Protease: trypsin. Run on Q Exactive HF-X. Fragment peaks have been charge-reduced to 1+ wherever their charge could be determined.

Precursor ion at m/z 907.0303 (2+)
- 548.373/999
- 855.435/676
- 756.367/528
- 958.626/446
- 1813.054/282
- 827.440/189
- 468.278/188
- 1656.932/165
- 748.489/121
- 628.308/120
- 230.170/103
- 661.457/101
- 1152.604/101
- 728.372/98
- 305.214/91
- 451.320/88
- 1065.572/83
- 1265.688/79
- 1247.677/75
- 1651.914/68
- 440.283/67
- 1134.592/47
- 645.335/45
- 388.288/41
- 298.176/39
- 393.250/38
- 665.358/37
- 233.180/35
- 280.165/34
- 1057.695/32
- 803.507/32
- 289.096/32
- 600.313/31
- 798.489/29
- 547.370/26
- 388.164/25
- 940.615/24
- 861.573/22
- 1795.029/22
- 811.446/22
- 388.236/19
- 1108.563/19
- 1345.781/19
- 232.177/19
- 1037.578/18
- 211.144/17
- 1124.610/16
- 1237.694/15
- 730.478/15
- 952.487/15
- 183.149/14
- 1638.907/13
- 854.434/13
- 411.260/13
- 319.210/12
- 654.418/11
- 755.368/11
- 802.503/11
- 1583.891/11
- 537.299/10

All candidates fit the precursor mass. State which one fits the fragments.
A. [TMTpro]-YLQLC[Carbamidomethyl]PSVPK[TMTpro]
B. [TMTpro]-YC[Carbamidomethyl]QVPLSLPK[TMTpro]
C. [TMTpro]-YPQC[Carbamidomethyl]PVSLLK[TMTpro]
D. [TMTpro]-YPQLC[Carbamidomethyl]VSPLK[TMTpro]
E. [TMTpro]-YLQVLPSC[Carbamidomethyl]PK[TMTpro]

The answer is [TMTpro]-YC[Carbamidomethyl]QVPLSLPK[TMTpro], option B. The b and y ion matches total 5 for A, 16 for B, 3 for C, 7 for D and 5 for E.

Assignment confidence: 0.99
Fragment annotation: {"451.320": "y_1", "548.373": "y_2", "661.457": "y_3", "748.489": "y_4", "861.573": "y_5", "958.626": "y_6", "1057.695": "y_7", "1345.781": "y_9", "468.278": "b_1", "628.308": "b_2", "756.367": "b_3", "855.435": "b_4", "952.487": "b_5", "1065.572": "b_6", "1152.604": "b_7", "1265.688": "b_8", "730.478": "y_4-H2O", "940.615": "y_6-H2O", "1134.592": "b_7-H2O", "1247.677": "b_8-H2O", "440.283": "a_1", "600.313": "a_2", "728.372": "a_3", "827.440": "a_4", "1037.578": "a_6", "1124.610": "a_7", "1237.694": "a_8", "1813.054": "prec", "183.149": "internal-PL-CO", "211.144": "internal-PL", "280.165": "internal-PLS-H2O", "289.096": "internal-C[Carbamidomethyl]Q", "298.176": "internal-PLS", "388.164": "internal-C[Carbamidomethyl]QV", "411.260": "internal-PLSL", "305.214": "cleaved tag"}